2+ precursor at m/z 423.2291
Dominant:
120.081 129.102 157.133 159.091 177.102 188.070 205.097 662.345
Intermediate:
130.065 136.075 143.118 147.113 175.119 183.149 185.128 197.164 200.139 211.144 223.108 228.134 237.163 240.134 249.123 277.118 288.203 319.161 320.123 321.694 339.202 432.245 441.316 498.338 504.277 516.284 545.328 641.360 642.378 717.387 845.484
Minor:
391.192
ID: KINIGDW 0.25; alternatively other 0.75
Annotated peaks: imm(W) at 159.091, y1 at 205.097, y2 at 320.123, b3-NH3 at 339.202, b6 at 641.360

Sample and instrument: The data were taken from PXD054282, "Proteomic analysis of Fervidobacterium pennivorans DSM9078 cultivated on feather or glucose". Species: Fervidobacterium pennivorans DSM 9078. Conditions of this sample: strain: DSM 9078; genome: CP003260. The enzyme used for digestion was trypsin. Measured on Orbitrap Exploris 480.